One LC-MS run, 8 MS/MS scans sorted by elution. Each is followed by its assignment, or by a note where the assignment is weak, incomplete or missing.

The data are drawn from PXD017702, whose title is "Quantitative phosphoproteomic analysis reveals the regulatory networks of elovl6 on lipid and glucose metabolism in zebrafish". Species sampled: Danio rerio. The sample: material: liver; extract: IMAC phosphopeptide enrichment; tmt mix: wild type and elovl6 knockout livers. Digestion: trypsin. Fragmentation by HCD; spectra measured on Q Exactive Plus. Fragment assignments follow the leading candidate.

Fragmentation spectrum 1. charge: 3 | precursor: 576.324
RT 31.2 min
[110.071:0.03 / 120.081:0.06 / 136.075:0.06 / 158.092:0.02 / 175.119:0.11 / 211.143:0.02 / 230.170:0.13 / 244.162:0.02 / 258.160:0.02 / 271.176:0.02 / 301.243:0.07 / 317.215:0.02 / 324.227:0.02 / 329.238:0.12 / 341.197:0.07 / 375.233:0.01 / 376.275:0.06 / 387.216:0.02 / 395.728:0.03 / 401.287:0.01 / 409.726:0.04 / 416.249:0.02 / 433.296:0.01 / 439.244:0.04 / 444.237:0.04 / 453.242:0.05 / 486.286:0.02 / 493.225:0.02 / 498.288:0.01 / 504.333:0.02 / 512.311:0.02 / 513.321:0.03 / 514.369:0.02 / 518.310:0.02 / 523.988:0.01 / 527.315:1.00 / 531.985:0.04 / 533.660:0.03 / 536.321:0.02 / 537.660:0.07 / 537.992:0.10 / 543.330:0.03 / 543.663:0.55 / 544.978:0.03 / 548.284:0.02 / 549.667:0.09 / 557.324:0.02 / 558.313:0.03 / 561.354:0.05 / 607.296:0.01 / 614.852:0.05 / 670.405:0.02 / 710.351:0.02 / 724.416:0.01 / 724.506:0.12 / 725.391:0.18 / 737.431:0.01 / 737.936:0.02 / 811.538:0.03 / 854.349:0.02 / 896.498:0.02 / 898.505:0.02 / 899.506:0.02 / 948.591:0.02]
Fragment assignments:
ion	m/z
y1	175.119
y3	401.287
y4	514.369
y6	724.506
y7	811.538
y8	948.591
b2^2	258.160
b8^2	607.296
y1-17	158.092
y2-17	271.176
b2-17	498.288
b4-98^2	341.197
b5-98^2	409.726
b6-98^2	453.242
b6-18^2	493.225
b9-98^2	614.852
precursor-98^3	543.663
int. PIL	324.227
immonium H	110.071
cleaved tag	230.170
Shortlist:
1) [+229.1629]-REPS[+79.9663]HSPILILR - 0.99
PTMs: a TMT 6/10/11-plex tag on the N-terminus and phosphorylation on S4
Chemical formula: C71[13C]4H129N21[15N]O22P
Matched intensity: 35%
Stretches of unproven order: R1-E2, P3-S4, P7-I8

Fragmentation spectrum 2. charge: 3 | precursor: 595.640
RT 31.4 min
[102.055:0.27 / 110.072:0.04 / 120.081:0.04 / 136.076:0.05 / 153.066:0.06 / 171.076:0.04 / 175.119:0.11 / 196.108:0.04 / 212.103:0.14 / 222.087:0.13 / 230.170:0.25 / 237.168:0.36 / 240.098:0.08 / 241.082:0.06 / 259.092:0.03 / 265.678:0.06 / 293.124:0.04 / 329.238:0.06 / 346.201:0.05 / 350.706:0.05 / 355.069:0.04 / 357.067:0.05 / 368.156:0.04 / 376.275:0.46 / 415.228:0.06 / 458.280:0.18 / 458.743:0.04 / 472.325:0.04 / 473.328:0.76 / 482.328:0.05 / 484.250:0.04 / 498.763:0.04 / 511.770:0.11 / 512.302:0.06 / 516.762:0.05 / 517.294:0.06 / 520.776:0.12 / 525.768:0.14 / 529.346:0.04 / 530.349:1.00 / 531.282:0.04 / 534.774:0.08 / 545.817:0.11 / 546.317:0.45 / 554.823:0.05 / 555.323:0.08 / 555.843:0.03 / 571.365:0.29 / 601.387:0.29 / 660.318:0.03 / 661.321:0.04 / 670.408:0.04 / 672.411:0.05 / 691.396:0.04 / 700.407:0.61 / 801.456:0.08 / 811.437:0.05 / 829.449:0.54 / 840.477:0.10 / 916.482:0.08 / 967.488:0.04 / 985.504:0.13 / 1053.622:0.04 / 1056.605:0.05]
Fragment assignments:
ion	m/z
y1	376.275
y2	473.328
y2^2	237.168
y3	530.349
y3^2	265.678
y4	601.387
b1	329.238
b2	458.280
b3	571.365
b4	700.407
b5	829.449
b6	916.482
b5-18	811.437
b7-98	985.504
a4	672.411
a5	801.456
int. EE-18	241.082
int. EE	259.092
immonium E	102.055
cleaved tag	230.170
Shortlist:
1) [+229.1629]-VELEESS[+79.9663]TAGPK[+229.1629] - 0.85
2) [+229.1629]-VELEESST[+79.9663]AGPK[+229.1629] - 0.10
The doubt is over which residue is modified.
PTMs: a TMT 6/10/11-plex tag on the N-terminus, phosphorylation on S7 and a TMT 6/10/11-plex tag on K12
Chemical formula: C68[13C]8H128N15[15N]2O29P
Matched intensity: 65%
Stretches of unproven order: S7-T8

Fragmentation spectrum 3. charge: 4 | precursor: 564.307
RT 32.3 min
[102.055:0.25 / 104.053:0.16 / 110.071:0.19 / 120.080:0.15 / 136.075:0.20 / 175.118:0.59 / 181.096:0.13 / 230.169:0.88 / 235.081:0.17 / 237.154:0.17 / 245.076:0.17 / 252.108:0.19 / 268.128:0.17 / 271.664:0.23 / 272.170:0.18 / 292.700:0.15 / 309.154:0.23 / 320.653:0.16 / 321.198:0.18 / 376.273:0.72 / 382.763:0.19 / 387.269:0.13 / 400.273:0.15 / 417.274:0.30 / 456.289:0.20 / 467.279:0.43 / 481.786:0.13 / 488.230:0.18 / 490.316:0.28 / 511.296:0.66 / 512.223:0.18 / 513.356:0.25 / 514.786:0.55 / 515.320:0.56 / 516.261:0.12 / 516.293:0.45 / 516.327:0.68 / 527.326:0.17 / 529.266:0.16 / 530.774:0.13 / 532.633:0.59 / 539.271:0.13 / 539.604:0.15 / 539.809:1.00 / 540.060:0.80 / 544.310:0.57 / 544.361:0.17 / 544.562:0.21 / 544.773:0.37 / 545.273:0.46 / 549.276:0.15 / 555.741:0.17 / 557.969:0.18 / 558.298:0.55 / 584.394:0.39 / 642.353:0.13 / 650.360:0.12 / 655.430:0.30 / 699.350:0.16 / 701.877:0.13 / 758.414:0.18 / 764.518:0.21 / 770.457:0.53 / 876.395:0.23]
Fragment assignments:
ion	m/z
y1	376.273
y3	544.361
y7^2	515.320
y10^2	701.877
y11^2	758.414
b2^2	237.154
b3^2	320.653
b3-98^2	271.664
b4-98^2	321.198
precursor-98^4	539.809
immonium E	102.055
immonium M	104.053
cleaved tag	230.169
precursor-98^4 iso1	540.060
Shortlist:
1) [+229.1629]-SRS[+79.9663]VIEDEVVMRPAK[+229.1629] - 0.90
2) [+229.1629]-S[+79.9663]RSVIEDEVVMRPAK[+229.1629] - 0.10
The doubt is over which residue is modified.
PTMs: a TMT 6/10/11-plex tag on the N-terminus, phosphorylation on S3 and a TMT 6/10/11-plex tag on K15
Chemical formula: C88[13C]8H167N24[15N]2O31PS
Matched intensity: 29%
Stretches of unproven order: S1-R2, E6-E8, V9-R12, P13-A14

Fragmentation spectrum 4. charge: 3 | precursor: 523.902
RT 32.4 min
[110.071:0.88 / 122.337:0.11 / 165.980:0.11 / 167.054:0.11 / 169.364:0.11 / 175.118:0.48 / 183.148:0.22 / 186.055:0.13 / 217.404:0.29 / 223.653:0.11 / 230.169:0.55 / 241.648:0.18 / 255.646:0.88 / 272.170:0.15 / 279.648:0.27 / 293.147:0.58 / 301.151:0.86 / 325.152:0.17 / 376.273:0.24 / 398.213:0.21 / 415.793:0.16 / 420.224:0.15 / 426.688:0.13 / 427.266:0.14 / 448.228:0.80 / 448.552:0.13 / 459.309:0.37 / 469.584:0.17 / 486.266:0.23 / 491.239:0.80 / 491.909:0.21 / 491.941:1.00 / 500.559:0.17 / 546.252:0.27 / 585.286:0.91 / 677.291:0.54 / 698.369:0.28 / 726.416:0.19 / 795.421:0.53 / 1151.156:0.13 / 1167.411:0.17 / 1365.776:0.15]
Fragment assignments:
ion	m/z
y1	175.118
y3	448.228
y4	585.286
y4^2	293.147
y5	698.369
y6	795.421
y6^2	398.213
b3-98	546.252
b4-98	677.291
precursor-98^3	491.239
immonium H	110.071
cleaved tag	230.169
Shortlist:
1) [+229.1629]-SC[+57.0215]S[+79.9663]MPLHWSR - 0.55
2) [+229.1629]-S[+79.9663]C[+57.0215]SMPLHWSR - 0.45
The doubt is over which residue is modified.

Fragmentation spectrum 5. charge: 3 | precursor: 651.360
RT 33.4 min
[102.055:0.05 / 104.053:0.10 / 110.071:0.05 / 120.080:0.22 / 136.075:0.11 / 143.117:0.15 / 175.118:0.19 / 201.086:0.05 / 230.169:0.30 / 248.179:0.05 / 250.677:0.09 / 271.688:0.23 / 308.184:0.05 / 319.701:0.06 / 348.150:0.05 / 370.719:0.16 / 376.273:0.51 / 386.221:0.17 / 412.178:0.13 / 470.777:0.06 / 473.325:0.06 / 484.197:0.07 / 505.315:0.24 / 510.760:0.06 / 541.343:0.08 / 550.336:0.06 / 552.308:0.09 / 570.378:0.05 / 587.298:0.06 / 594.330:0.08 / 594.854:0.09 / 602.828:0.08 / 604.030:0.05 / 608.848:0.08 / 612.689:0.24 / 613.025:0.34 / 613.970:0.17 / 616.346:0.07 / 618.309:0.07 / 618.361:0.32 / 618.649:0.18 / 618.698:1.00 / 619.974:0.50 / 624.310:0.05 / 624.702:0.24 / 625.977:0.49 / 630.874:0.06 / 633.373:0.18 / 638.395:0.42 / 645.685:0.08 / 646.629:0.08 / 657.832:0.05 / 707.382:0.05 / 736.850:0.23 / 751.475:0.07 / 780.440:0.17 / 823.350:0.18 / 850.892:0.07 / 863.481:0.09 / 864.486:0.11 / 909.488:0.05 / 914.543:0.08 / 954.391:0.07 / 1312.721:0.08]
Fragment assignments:
ion	m/z
y1	175.118
y5	541.343
y6	638.395
y6^2	319.701
y7	751.475
y8	914.543
b2^2	271.688
b8^2	657.832
y12-98	1312.721
b4-98^2	370.719
b6-98^2	470.777
b6-18^2	510.760
b7-98^2	552.308
b8-98^2	608.848
precursor-98^3	618.698
precursor-17^3	645.685
immonium E	102.055
immonium Y	136.075
cleaved tag	230.169
Shortlist:
1) [+229.1629]-RRES[+79.9663]LSYIPPGLVR - 0.95
2) [+229.1629]-RRESLS[+79.9663]YIPPGLVR - 0.05
The doubt is over which residue is modified.
PTMs: a TMT 6/10/11-plex tag on the N-terminus and phosphorylation on S4
Chemical formula: C81[13C]4H144N24[15N]O25P
Matched intensity: 34%
Stretches of unproven order: R1-R2, E3-S6, P10-V13

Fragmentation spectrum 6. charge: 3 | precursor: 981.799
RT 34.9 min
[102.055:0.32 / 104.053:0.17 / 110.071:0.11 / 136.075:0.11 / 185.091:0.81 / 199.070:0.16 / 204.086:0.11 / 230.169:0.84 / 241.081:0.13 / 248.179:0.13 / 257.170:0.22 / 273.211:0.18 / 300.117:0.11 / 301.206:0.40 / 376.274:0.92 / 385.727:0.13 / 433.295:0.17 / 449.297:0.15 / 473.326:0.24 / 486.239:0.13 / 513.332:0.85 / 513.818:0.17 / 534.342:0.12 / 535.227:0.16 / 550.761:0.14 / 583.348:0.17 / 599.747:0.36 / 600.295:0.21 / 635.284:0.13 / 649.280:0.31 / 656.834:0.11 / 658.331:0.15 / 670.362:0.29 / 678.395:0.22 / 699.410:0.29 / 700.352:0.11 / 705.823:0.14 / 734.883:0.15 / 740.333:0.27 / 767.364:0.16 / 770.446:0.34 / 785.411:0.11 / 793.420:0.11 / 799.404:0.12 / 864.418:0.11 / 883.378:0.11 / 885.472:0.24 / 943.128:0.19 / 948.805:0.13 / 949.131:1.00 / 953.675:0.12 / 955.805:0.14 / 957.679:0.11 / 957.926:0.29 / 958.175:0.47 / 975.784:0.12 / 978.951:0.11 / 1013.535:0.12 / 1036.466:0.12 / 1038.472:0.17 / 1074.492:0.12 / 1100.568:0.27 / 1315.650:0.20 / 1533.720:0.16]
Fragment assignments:
ion	m/z
y1	376.274
y2	513.332
y2^2	257.170
y3	699.410
y4	770.446
y4^2	385.727
y5	885.472
y6	1013.535
y7	1100.568
y9	1315.650
y9^2	658.331
y11	1533.720
y11^2	767.364
b5	883.378
b7^2	535.227
b8^2	599.747
b9^2	649.280
b10^2	705.823
b3-98	583.348
b5-98	785.411
b7-98^2	486.239
b8-98^2	550.761
b9-98^2	600.295
b10-98^2	656.834
b11-98^2	700.352
b11-18^2	740.333
b17-98^2	1038.472
precursor-98^3	949.131
precursor-18^3	975.784
immonium E	102.055
immonium M	104.053
immonium H	110.071
cleaved tag	230.169
Shortlist:
1) [+229.1629]-RQS[+79.9663]SDADEVISMSQSQDAWHK[+229.1629] - 0.75
2) [+229.1629]-RQSS[+79.9663]DADEVISMSQSQDAWHK[+229.1629] - 0.25
The doubt is over which residue is modified.

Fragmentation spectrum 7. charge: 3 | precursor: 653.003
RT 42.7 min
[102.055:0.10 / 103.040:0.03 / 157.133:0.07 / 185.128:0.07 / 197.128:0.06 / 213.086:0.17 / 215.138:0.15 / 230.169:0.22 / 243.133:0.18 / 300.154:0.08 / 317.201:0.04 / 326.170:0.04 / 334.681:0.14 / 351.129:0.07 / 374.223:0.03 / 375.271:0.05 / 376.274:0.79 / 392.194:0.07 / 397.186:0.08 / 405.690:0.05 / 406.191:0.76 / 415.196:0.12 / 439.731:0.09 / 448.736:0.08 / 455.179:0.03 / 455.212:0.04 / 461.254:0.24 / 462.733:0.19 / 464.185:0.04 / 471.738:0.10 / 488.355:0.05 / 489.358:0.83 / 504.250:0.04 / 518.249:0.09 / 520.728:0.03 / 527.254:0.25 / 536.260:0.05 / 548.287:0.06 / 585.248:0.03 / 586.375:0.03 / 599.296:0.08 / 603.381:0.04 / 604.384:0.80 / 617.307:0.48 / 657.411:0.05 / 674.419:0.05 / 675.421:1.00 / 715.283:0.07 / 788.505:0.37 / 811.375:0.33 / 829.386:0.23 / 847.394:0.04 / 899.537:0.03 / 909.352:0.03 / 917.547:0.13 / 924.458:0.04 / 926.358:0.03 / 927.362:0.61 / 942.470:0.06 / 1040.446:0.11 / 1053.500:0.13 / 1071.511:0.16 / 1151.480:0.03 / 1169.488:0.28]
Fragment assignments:
ion	m/z
y1	376.274
y2	489.358
y3	604.384
y4	675.421
y5	788.505
y6	917.547
b1	317.201
b2	374.223
b3	461.254
b4	548.287
b5	715.283
b7	927.362
b8	1040.446
b9	1169.488
y3-18	586.375
y4-18	657.411
y6-18	899.537
b5-98	617.307
b7-98	829.386
b7-18	909.352
b8-98	942.470
b9-98	1071.511
b9-18	1151.480
int. IA-28	157.133
int. IA	185.128
int. PD	213.086
int. LE-28	215.138
int. LE	243.133
int. IAD	300.154
int. PDL	326.170
int. PDLE	455.212
immonium E	102.055
cleaved tag	230.169
Shortlist:
1) [+229.1629]-SGSSS[+79.9663]PDLEIADLK[+229.1629] - 0.98
PTMs: a TMT 6/10/11-plex tag on the N-terminus, phosphorylation on S5 and a TMT 6/10/11-plex tag on K14
Chemical formula: C75[13C]8H140N17[15N]2O32P
Matched intensity: 70%
Stretches of unproven order: P6-D7

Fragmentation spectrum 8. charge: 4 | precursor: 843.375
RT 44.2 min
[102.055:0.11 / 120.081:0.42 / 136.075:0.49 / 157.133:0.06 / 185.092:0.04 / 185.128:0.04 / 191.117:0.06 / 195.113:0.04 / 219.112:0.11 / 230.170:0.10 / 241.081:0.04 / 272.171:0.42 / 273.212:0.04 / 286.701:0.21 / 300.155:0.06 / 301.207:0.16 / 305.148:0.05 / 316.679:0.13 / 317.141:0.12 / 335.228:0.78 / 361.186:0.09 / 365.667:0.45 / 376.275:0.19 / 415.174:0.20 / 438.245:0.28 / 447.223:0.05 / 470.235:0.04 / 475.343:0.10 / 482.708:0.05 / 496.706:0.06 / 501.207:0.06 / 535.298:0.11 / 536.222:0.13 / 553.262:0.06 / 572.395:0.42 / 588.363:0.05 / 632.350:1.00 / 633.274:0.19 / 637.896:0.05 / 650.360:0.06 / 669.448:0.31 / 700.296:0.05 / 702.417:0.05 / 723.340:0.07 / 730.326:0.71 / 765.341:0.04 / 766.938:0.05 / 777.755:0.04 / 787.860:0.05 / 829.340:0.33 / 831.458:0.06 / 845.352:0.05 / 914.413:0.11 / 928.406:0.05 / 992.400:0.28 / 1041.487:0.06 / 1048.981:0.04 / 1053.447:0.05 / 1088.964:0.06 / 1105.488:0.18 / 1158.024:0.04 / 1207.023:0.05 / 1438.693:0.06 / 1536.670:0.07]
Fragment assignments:
ion	m/z
y2	272.171
y4	536.222
y5	633.274
y5^2	317.141
y6	730.326
y6^2	365.667
y7	845.352
y13^2	723.340
b2	553.262
b3	700.296
b4	829.340
b5	992.400
b6	1105.488
b10^2	787.860
b18^2	1207.023
y4-98	438.245
y5-98	535.298
y6-98	632.350
y6-98^2	316.679
b4-64	765.341
b5-64	928.406
b6-64	1041.487
b13-98^2	914.413
b15-18^2	1053.447
b16-98^2	1048.981
b16-18^2	1088.964
b18-98^2	1158.024
int. AL-28	157.133
int. PS	185.092
int. AL	185.128
int. AF-28	191.117
int. PP	195.113
int. AF	219.112
int. ALD	300.155
int. FALD	447.223
int. PESR	470.235
immonium E	102.055
immonium F	120.081
immonium Y	136.075
cleaved tag	230.170
Shortlist:
1) [+229.1629]-YC[+57.0215]M[+15.9949]EYIPESRPSS[+79.9663]PTAFALDPPPS[+79.9663]PR - 0.80
2) [+229.1629]-YC[+57.0215]M[+15.9949]EYIPESRPS[+79.9663]SPTAFALDPPPS[+79.9663]PR - 0.15
The doubt is over which residue is modified.